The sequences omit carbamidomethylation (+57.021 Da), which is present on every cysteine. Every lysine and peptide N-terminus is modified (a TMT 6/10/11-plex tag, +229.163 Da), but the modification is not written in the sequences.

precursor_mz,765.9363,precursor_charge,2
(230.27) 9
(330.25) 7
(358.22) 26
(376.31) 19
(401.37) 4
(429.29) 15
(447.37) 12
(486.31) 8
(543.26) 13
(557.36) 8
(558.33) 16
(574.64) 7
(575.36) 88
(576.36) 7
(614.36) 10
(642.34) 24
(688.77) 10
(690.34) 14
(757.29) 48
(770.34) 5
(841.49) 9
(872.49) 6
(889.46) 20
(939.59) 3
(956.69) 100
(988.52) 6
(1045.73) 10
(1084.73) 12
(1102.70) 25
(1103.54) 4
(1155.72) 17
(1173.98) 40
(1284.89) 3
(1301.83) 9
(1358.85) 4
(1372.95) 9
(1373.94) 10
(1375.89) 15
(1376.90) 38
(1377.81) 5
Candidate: QAGGVQADQAK
Probability correct: 99%
Modified residues: only the fixed ones; Chemical formula: C59[13C]8H113N17[15N]2O21; Calculated monoisotopic mass: 1529.8567 Da; Error: +0.8 ppm; Bonds covered: 10 of 10; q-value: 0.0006; Protein match: Large subunit ribosomal protein LP2 (PAPYR_6855, A0ABQ8UFR8); Species: Paratrimastix pyriformis; Neutral mass: 1529.858 Da; Peptide ends: one end was not made by the enzyme
Assigned peaks:
956.69 → b8
575.36 → y3
757.29 → p-H2O^2
1173.98 → y10
358.22 → b1
1102.70 → y9
642.34 → b5
889.46 → y6
376.31 → y1
1155.72 → b10 or y10-H2O
558.33 → y3-NH3
429.29 → b2
690.34 → y4
543.26 → b4
447.37 → y2
1084.73 → b9
1045.73 → y8
614.36 → a5
841.49 → b7
557.36 → y3-H2O
486.31 → b3
330.25 → a1
576.36 → y3+i
872.49 → y6-NH3
988.52 → y7
770.34 → b6
401.37 → a2
1103.54 → y9+i
939.59 → b8-NH3

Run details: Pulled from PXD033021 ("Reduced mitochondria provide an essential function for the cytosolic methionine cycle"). The sample was obtained from Paratrimastix pyriformis. Sample details: material: cells; tmt channels: differential centrifugation subcellular fractions (LOPIT). The sample was digested using trypsin. Instrument used: Orbitrap Fusion. Fragmentation used: CID. Fragment masses are of low resolution, good to about 0.5 m/z.